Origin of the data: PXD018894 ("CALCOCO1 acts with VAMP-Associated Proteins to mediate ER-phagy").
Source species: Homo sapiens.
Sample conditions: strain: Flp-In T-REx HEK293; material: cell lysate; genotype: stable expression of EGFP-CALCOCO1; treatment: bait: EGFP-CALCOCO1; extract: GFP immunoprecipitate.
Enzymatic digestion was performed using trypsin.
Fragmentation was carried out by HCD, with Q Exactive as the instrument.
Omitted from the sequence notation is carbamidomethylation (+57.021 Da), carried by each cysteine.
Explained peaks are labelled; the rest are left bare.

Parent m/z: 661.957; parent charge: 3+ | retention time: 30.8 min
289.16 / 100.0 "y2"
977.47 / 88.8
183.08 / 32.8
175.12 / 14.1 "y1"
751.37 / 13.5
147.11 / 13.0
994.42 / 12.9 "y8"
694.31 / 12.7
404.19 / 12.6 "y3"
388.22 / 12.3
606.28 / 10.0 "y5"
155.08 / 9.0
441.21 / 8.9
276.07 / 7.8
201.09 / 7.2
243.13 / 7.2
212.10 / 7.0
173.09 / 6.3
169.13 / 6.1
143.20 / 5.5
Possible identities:
- FSHQASGFQCDLTTN(+0.98)NR (prob. 85%)
- FSHQASGFQCDLTTNN(+0.98)R (prob. 5%)
Too few site-determining ions to place the modification firmly.
PTMs: deamidation on N15
Molecular formula: C82H122N26O30S
Monoisotopic mass: 1982.8541 Da
Matched intensity: 39%
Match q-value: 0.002
Protein: Poly(A) RNA polymerase, mitochondrial (MTPAP, Q9NVV4)
Position in protein: 315-331
Protein's organism: Homo sapiens
Residues whose order the peaks leave open: F1-Q9, C10-L12